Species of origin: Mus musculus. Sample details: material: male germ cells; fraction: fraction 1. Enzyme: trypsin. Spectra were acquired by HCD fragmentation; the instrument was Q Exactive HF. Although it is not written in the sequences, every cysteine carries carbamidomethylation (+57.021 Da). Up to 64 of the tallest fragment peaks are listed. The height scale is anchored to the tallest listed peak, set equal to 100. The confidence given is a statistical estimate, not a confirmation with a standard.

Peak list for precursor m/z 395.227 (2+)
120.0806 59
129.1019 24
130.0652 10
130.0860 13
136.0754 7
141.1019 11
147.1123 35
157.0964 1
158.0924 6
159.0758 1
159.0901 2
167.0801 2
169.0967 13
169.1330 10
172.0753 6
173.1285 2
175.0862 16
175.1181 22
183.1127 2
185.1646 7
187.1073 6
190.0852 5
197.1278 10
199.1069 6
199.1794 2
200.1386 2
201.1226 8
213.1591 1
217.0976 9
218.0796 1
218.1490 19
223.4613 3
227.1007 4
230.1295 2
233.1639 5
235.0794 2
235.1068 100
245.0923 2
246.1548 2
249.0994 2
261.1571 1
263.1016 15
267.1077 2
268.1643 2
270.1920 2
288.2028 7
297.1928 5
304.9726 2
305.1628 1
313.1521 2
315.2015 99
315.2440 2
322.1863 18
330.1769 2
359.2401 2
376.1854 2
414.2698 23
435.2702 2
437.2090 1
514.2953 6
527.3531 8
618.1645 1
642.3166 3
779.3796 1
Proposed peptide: DFIVPAK (prob. 85%); else DFLVPAK (prob. 10%)
The sequence fits with Ile and with Leu.
Modified residues: none
Calculated monoisotopic mass: 788.4432 Da
Intensity explained: 73%
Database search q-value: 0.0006
Precursor neutral mass: 788.439 Da
Residues whose order the peaks leave open: D1-F2
Identified fragments (first sequence): y1 (147.11); y2 (218.15); y3 (315.20); y4 (414.27); y5 (527.35); b2 (263.10); b3 (376.19); y1-H2O (129.10); y1-NH3 (130.09); y2-H2O (200.14); y2-NH3 (201.12); y3-H2O (297.19); b2-H2O (245.09); a2 (235.11); int(PA-CO) (141.10); int(PA) (169.10); int(VP-CO) (169.13); int(IV-CO) (185.16); int(VP) (197.13); int(IV) (213.16); int(FI-CO) (233.16); int(FI) (261.16); int(VPA) (268.16); imm F (120.08)